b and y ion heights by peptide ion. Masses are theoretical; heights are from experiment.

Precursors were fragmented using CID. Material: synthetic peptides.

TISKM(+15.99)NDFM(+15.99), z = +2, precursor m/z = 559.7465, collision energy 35
904.354	100 (y7)
953.440	23 (b8)
215.139	18 (b2)
452.681	14 (y7^2)
806.371	13 (b7)
313.122	13 (y2)
542.192	11 (y4)
166.053	5 (y1)
817.322	5 (y6)
509.223	5 (y8^2)
689.227	4 (y5)
691.344	4 (b6)
477.223	3 (b8^2)
428.149	2 (y3)
302.171	2 (b3)
577.301	2 (b5)
430.266	1 (b4)
346.176	1 (b6^2)
1017.438	1 (y8)
409.165	1 (y6^2)

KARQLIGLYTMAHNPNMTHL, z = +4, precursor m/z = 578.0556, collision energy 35
533.293	100 (b14^3)
800.374	94 (y14^2)
726.707	69 (b19^3)
712.345	61 (y6)
715.321	53 (y12^2)
727.707	44 (y19^3)
673.884	33 (b12^2)
440.790	28 (b8^2)
495.278	22 (b13^3)
565.643	22 (b15^3)
355.737	22 (b6^2)
633.790	21 (y11^2)
609.308	20 (y16^3)
742.414	20 (b13^2)
522.322	17 (b9^2)
638.366	14 (b11^2)
603.658	14 (b16^3)
826.388	14 (y7)
484.299	13 (b4)
477.217	12 (y12^3)
501.249	12 (y4)
517.745	12 (y9^2)
356.676	12 (y6^2)
771.863	12 (y13^2)
710.467	10 (b6)
583.266	10 (y10^2)
647.338	10 (b17^3)
482.227	9 (y8^2)
799.435	9 (b14^2)
514.911	9 (y13^3)
384.248	9 (b7^2)
767.489	8 (b7)
615.292	8 (y5)
269.161	8 (y2)
597.383	8 (b5)
370.208	7 (y3)
904.983	6 (b16^2)
970.503	6 (b17^2)
963.447	5 (y8)
651.994	5 (y17^3)
299.195	5 (b5^2)
880.573	5 (b8)
389.180	4 (y10^3)
1021.027	3 (b18^2)
425.913	3 (b11^3)
913.458	3 (y16^2)
251.128	2 (y4^2)
348.550	2 (b9^3)
1034.484	2 (y9)
237.494	1 (b6^3)
382.233	1 (b10^3)
345.499	1 (y9^3)
571.613	1 (y15^3)
294.196	1 (b8^3)
200.139	1 (b2)
977.487	1 (y17^2)
1043.636	1 (b9)
321.820	1 (y8^3)
308.150	1 (y5^2)
1165.524	1 (y10)
1091.056	1 (y19^2)
1275.724	1 (b11)
1055.538	1 (y18^2)
1144.684	1 (b10)
1346.761	1 (b12)
1266.572	1 (y11)
572.846	1 (b10^2)

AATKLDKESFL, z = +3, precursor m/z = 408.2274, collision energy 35
540.800	100 (y9^2)
576.319	25 (y10^2)
546.290	18 (b10^2)
143.081	9 (b2)
132.102	7 (y1)
600.335	2 (b6)
490.277	2 (y8^2)
372.224	2 (b4)
851.451	1 (y7)
279.170	1 (y2)
472.756	1 (b9^2)
623.340	1 (y5)
485.308	1 (b5)
244.129	1 (b3)
738.367	1 (y6)
364.719	1 (b7^2)
429.240	1 (b8^2)
366.202	1 (y3)
369.687	1 (y6^2)
300.671	1 (b6^2)
495.245	1 (y4)
426.229	1 (y7^2)
312.174	1 (y5^2)
243.158	1 (b5^2)
728.430	1 (b7)
857.473	1 (b8)

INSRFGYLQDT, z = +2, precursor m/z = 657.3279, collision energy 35
597.799	100 (b10^2)
951.505	45 (b8)
838.421	42 (b7)
1079.563	30 (b9)
639.298	20 (y5)
476.235	18 (y4)
476.256	18 (b8^2)
471.267	15 (b4)
1086.521	15 (y9)
363.151	11 (y3)
843.388	10 (y7)
618.336	9 (b5)
675.357	9 (b6)
235.092	5 (y2)
228.134	4 (b2)
696.320	3 (y6)
999.489	3 (y8)
600.786	2 (y10^2)
1200.564	2 (y10)
1194.590	1 (b10)
543.764	1 (y9^2)
419.714	1 (b7^2)
315.166	1 (b3)
500.248	1 (y8^2)
338.182	1 (b6^2)

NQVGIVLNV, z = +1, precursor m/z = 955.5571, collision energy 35
611.351	100 (b6)
838.478	92 (b8)
724.435	85 (b7)
512.283	49 (b5)
713.456	49 (y7)
614.387	24 (y6)
399.199	12 (b4)
342.177	10 (b3)
444.282	7 (y4)
841.514	6 (y8)
557.366	5 (y5)
345.213	4 (y3)

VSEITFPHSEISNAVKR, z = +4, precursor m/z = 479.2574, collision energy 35
570.810	100 (y10^2)
605.651	43 (y16^3)
533.626	34 (y14^3)
495.932	26 (y13^3)
619.336	23 (y11^2)
462.249	17 (y12^3)
743.394	16 (y13^2)
413.226	14 (y11^3)
799.936	9 (y14^2)
187.108	7 (b2)
692.870	7 (y12^2)
473.319	5 (y4)
429.234	4 (b4)
458.764	4 (y8^2)
456.235	4 (b8^2)
316.150	3 (b3)
587.362	2 (y5)
380.876	2 (y10^3)
175.119	2 (y1)
502.280	2 (y9^2)
394.243	1 (y7^2)
580.637	1 (b16^3)
530.282	1 (b5)
402.282	1 (y3)
225.470	1 (y6^3)
677.350	1 (b6)
499.751	1 (b9^2)
721.352	1 (b13^2)
303.214	1 (y2)
756.870	1 (b14^2)
674.394	1 (y6)
337.701	1 (y6^2)
294.185	1 (y5^2)
335.189	1 (y9^3)
774.403	1 (b7)
306.179	1 (y8^3)
870.452	1 (b16^2)
237.163	1 (y4^2)
664.330	1 (b12^2)
787.478	1 (y7)
263.164	1 (y7^3)
158.445	1 (y4^3)
911.462	1 (b8)
916.521	1 (y8)
864.457	1 (y15^2)
152.111	1 (y2^2)